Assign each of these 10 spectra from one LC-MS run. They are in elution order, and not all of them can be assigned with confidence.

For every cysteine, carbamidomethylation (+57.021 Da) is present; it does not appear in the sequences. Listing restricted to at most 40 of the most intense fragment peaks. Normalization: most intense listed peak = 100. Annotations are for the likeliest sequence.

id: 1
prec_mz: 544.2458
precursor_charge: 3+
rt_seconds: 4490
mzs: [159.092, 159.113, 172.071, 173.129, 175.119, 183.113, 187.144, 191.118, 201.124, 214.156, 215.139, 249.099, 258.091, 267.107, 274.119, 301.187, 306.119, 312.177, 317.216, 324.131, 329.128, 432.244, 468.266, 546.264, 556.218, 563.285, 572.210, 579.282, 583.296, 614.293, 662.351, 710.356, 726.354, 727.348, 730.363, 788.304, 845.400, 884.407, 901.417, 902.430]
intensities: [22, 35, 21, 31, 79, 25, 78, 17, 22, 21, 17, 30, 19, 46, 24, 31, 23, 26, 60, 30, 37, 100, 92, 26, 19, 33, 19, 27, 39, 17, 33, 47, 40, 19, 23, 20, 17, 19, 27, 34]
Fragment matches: [(317.22, "y3 +GLK"), (159.11, "y3(2+)"), (432.24, "y4 +N(deam)"), (579.28, "y5 +M(ox)"), (726.35, "y6 +F"), (267.11, "b2 +EH"), (324.13, "b3 +G"), (556.22, "b5 +MT"), (662.35, "y6-CH4SO"), (249.10, "b2-H2O"), (306.12, "b3-H2O"), (788.30, "b7-H2O")]
Possible sequences:
  EHGMTYSVFM(ox)N(deam)GLK: 0.95
  EHGM(ox)TYSVFMN(deam)GLK: 0.05
The doubt is over which residue is modified.
PTMs: oxidation on M10 and deamidation on N11; Elemental formula: C71H107N17O23S2; Theoretical neutral mass: 1629.7167 Da; Taxon: Cupriavidus metallidurans

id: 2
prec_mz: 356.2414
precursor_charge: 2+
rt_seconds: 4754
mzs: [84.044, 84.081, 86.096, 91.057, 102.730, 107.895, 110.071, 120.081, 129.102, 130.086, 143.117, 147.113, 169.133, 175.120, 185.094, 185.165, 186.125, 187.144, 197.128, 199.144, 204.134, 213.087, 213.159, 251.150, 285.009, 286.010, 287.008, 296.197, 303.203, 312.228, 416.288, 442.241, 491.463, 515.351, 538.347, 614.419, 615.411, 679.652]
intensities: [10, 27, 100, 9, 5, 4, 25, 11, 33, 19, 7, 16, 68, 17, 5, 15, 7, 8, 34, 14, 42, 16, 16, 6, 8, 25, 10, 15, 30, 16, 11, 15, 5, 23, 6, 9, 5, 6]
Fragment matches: [(147.11, "y1 +K"), (204.13, "y2 +G"), (303.20, "y3 +V"), (416.29, "y4 +L"), (515.35, "y5 +V"), (614.42, "y6 +V"), (197.13, "b2 +PV"), (296.20, "b3 +V"), (129.10, "y1-H2O"), (130.09, "y1-NH3"), (186.13, "y2-H2O"), (169.13, "a2"), (185.17, "int VL-CO"), (199.14, "int VV"), (213.16, "int VL"), (312.23, "int VVL"), (84.08, "imm. K-NH3"), (86.10, "imm. L/I")]
Possible sequences:
  PVVLVGK: 0.99
PTMs: none; Elemental formula: C34H62N8O8; Theoretical neutral mass: 710.4691 Da; Taxon: Cupriavidus metallidurans

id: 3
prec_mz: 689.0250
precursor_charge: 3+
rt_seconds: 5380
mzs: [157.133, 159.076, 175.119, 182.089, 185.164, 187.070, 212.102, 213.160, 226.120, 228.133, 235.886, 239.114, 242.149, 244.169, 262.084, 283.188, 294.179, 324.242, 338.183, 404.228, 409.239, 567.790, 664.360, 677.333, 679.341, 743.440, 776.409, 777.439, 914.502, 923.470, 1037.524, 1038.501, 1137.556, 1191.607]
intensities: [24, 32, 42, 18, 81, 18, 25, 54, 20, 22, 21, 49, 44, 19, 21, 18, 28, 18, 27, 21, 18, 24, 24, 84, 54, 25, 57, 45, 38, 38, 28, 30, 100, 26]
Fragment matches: [(175.12, "y1 +R"), (404.23, "y3 +QT"), (677.33, "y5 +CL"), (776.41, "y6 +V"), (923.47, "y7 +F"), (1037.52, "y8 +N"), (567.79, "y9(2+) +P"), (1191.61, "y10 +G"), (213.16, "b2 +VL"), (185.16, "a2")]
Possible sequences:
  VLASAATATSGPNFVCLQTR isolated at M+1: 0.90
PTMs: only the fixed ones; Elemental formula: C88H146N26O29S; Theoretical neutral mass: 2063.0470 Da; Taxon: Cupriavidus metallidurans

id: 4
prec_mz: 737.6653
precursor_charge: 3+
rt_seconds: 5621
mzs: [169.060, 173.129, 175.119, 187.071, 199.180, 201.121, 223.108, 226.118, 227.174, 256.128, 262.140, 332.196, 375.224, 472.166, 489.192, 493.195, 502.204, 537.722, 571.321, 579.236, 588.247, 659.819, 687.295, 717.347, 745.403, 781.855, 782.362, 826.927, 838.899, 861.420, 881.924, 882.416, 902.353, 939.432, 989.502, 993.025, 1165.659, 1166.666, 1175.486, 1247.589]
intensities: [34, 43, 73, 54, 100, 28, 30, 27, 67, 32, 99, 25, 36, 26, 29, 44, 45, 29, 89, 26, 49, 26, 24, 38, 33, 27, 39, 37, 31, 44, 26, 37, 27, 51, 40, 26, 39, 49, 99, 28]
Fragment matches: [(262.14, "y2 +DK"), (375.22, "y3 +L"), (861.42, "y7"), (989.50, "y8 +K"), (1247.59, "y10 +EE"), (659.82, "y11(2+) +A"), (717.35, "y12(2+) +D"), (781.86, "y13(2+) +E"), (881.92, "y15(2+) +SL"), (939.43, "y16(2+) +N(deam)"), (187.07, "b2 +EG"), (169.06, "b2-H2O"), (782.36, "y13(2+) iso1")]
Possible sequences:
  EGFN(deam)SLEDAEEKEEDLLDK: 0.90
PTMs: deamidation on N4; Elemental formula: C93H143N21O41; Theoretical neutral mass: 2209.9750 Da; Taxon: Cupriavidus metallidurans

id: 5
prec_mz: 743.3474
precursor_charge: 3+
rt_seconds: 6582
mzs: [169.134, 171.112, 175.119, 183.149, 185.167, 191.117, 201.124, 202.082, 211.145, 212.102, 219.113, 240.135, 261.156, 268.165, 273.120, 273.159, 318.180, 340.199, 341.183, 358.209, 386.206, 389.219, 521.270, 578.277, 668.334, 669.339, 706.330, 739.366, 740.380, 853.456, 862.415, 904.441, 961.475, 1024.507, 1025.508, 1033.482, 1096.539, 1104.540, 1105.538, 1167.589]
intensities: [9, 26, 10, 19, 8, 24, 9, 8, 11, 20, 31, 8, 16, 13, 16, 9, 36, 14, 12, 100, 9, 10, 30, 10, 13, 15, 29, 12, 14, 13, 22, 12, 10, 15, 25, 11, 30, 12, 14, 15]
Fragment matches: [(175.12, "y1 +R"), (578.28, "y5"), (706.33, "y7 +GA"), (862.42, "y9 +GV"), (202.08, "b2 +SN"), (273.12, "b3 +A"), (386.21, "b4 +I"), (358.21, "a4")]
Possible sequences:
  SNAIVFCGN(deam)GMTLGVGAGQMSR: 0.85
PTMs: deamidation on N9; Elemental formula: C91H150N28O31S3; Theoretical neutral mass: 2227.0184 Da; Taxon: Cupriavidus metallidurans

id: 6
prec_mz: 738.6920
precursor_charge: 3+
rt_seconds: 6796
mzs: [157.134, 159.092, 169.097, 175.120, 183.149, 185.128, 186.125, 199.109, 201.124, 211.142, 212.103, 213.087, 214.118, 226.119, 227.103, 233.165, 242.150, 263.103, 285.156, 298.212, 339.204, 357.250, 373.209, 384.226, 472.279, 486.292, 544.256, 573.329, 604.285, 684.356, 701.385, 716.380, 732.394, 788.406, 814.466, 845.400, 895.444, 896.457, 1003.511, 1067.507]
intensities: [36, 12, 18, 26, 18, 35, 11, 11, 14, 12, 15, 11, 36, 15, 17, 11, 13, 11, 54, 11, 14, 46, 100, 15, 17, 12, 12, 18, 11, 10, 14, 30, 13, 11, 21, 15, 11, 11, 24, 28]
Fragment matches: [(357.25, "y3 +PLK"), (486.29, "y4 +E"), (1067.51, "y9"), (185.13, "b2 +AI"), (298.21, "b3 +I"), (732.39, "b7"), (1003.51, "y9-CH4SO"), (157.13, "a2")]
Possible sequences:
  AIIFDATGN(deam)GSVGDYM(ox)VEPLK: 0.90
PTMs: deamidation on N9 and oxidation on M16; Elemental formula: C98H152N22O34S; Theoretical neutral mass: 2213.0562 Da; Taxon: Cupriavidus metallidurans

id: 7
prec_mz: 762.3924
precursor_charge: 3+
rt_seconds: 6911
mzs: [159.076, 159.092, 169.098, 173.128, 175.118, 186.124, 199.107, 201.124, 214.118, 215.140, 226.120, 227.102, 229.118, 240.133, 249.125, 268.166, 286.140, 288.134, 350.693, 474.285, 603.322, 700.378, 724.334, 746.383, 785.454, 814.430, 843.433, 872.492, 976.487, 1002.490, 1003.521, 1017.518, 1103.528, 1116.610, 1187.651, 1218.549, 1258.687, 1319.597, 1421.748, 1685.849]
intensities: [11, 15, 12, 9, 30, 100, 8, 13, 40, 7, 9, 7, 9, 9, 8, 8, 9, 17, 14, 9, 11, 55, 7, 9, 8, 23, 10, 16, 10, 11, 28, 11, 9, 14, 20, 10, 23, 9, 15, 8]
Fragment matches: [(785.45, "y7"), (872.49, "y8 +S"), (1003.52, "y9 +M"), (1116.61, "y10 +L"), (1187.65, "y11 +A"), (1258.69, "y12 +A"), (1421.75, "y13 +Y"), (1685.85, "y15 +TY"), (843.43, "y15(2+)"), (214.12, "b2 +NV"), (186.12, "a2"), (173.13, "int LS-CO"), (201.12, "int LS"), (226.12, "int PQ")]
Possible sequences:
  NVLSN(deam)ATYYAALMSGRPQSLK: 0.85
PTMs: deamidation on N5; Elemental formula: C100H161N27O32S; Theoretical neutral mass: 2284.1522 Da; Taxon: Cupriavidus metallidurans

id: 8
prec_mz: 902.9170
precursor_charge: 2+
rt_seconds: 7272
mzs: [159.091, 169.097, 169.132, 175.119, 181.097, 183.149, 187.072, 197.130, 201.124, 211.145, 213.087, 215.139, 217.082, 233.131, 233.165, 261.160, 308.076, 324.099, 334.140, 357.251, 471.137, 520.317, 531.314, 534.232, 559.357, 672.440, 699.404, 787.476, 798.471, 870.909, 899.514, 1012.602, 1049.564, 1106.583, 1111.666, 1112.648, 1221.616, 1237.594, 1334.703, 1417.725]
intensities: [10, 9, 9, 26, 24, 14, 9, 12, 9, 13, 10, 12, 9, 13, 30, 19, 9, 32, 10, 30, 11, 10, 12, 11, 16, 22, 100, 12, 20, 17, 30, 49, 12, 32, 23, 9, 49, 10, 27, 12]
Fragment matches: [(175.12, "y1 +R"), (559.36, "y5"), (672.44, "y6 +I"), (787.48, "y7 +D"), (1049.56, "y9 +FD"), (1106.58, "y10 +G"), (1221.62, "y11 +N(deam)"), (1334.70, "y12 +L"), (324.10, "b2 +YC"), (471.14, "b3 +M(ox)"), (1417.73, "y13-CH4SO")]
Possible sequences:
  YCM(ox)LN(deam)GFDDIGLTLR: 0.90
PTMs: oxidation on M3 and deamidation on N5; Elemental formula: C78H121N19O26S2; Theoretical neutral mass: 1803.8172 Da; Taxon: Cupriavidus metallidurans

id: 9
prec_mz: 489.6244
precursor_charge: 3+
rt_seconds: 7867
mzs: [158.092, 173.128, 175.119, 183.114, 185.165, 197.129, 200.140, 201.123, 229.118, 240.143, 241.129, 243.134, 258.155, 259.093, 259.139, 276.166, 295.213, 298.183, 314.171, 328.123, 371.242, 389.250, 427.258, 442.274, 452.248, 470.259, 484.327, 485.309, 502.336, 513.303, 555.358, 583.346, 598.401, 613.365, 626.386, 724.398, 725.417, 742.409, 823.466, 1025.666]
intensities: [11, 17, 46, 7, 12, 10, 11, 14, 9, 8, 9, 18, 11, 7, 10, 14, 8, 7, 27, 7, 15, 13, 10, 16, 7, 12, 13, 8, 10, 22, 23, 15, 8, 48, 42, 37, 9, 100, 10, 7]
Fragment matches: nothing assigned
Possible sequences: not identified

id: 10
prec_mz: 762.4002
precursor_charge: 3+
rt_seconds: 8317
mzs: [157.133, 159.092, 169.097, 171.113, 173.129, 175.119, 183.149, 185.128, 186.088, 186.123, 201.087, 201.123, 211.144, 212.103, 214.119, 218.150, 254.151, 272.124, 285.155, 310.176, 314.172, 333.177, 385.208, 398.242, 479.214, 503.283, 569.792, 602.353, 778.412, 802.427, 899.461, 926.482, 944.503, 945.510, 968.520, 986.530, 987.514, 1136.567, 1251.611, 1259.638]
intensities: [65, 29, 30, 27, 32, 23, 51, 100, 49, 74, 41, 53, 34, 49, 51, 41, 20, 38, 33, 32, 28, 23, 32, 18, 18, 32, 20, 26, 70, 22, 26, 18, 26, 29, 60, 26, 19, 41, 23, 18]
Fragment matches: [(218.15, "y2 +AK"), (333.18, "y3 +D"), (503.28, "y5 +AV"), (602.35, "y6 +V"), (968.52, "y9 +PT(-h2o)W"), (1259.64, "y12 +SGF"), (185.13, "b2 +IA"), (314.17, "b3 +E"), (385.21, "b4 +A"), (201.12, "y2-NH3"), (157.13, "a2"), (272.12, "int AEA"), (159.09, "imm. W")]
Possible sequences:
  IAEALSLAEQSGFPT(-h2o)WVAVDAK: 0.25
  IAEALSLAEQS(-h2o)GFPTWVAVDAK: 0.10
The doubt is over which residue is modified.

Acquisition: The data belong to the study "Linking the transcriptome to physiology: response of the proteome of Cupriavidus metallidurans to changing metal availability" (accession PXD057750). Derived from Cupriavidus metallidurans CH34. The digest was prepared with trypsin. Instrument: Orbitrap Exploris 480 (fragmentation by HCD).